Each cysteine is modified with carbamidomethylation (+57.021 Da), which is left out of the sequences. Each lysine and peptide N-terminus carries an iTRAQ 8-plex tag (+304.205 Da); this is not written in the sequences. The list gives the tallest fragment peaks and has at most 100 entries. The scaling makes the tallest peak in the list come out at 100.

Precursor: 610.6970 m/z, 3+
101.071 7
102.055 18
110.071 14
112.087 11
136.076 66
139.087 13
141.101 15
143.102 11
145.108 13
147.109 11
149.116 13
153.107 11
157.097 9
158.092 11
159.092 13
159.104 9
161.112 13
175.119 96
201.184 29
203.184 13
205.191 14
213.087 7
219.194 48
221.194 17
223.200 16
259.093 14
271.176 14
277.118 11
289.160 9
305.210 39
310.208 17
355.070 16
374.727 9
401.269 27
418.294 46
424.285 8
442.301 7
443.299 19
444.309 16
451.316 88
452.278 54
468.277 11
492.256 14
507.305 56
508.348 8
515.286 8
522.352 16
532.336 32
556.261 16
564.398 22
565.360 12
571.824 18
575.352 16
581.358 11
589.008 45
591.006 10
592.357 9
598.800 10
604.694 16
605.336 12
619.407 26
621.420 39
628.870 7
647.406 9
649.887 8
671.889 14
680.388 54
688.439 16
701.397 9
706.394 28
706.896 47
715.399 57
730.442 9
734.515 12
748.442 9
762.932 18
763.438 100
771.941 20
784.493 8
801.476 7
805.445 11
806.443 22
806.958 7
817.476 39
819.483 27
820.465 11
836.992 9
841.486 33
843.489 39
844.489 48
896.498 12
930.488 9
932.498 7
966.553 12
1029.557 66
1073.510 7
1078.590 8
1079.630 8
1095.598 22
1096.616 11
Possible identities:
  INIRPDEISSIIR - 99%
Mods: only the fixed ones; Elemental formula: C73[13C]7H140N23[15N]O24; Theoretical neutral mass: 1829.0678 Da; Precursor error: +0.8 ppm; Intensity explained: 40%; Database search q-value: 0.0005; Source protein: ATP synthase subunit alpha, chloroplastic (atpA, A0T0F1); Location: 2-14; Neutral mass: 1829.069 Da; Residues whose order the peaks leave open: I3-R4
Labelled peaks: 763.438 [b(11)-NH3++]; 175.119 [y(1)]; 1029.557 [y(9)]; 715.399 [b(10)++]; 507.305 [b(6)++]; 706.896 [y(12)++]; 418.294 [b(1)]; 305.210 [whole tag]; 817.476 [y(7)]; 532.336 [b(2)]; 706.394 [b(10)-H2O++]; 401.269 [b(4)++]; 819.483 [b(12)-H2O++]; 771.941 [b(11)++]; 762.932 [b(11)-H2O++]; 571.824 [b(7)++]; 102.055 [E immonium]; 575.352 [y(5)]; 688.439 [y(6)]; 604.694 [precursor-H2O+++]; 671.889 [b(9)++]; 271.176 [y(2)-NH3]; 158.092 [y(1)-NH3]; 112.087 [R-NH3 immonium]; 515.286 [y(9)++]; 784.493 [b(4)-NH3]; 649.887 [y(11)++]; 932.498 [y(8)]

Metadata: The sample is from Phaeodactylum tricornutum. Sample conditions: material: cells. Digest: trypsin. Spectrometer: LTQ Orbitrap Velos.